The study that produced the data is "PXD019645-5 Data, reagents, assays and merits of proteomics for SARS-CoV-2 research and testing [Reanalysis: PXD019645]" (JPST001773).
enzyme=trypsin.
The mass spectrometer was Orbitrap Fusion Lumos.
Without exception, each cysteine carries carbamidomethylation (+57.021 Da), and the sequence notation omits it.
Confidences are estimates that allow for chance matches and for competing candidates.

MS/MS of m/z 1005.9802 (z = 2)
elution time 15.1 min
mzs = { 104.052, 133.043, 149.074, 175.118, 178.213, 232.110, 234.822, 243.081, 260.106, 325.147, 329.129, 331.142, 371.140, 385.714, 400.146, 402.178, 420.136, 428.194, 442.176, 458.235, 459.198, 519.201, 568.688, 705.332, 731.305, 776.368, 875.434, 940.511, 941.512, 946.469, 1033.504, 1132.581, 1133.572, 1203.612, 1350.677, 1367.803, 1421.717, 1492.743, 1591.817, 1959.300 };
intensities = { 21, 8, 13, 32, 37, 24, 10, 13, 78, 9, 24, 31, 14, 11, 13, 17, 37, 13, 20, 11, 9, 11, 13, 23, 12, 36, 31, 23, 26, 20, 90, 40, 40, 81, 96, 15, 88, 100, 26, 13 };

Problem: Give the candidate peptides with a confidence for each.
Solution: MQCVAAFAVSAVASQWER, secure, 99%

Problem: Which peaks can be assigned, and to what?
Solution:
immonium M: 104.052
immonium C(cam): 133.043
y1: 175.118
a2: 232.110
b2-NH3: 243.081
b2: 260.106
int(CVA): 331.142
int(SQW): 402.178
b3: 420.136
int(QCVA): 459.198
b4: 519.201
y5: 705.332
y6: 776.368
y7: 875.434
y8: 946.469
y9: 1033.504
y10: 1132.581
y11: 1203.612
y12: 1350.677
y13: 1421.717
y14: 1492.743
y15: 1591.817

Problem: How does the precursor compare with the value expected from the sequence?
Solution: We calculate m/z 1005.9799, so the error is +0.3 ppm.

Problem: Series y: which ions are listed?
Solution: y1, y5, y6, y7, y8, y9, y10, y11, y12, y13, y14 and y15.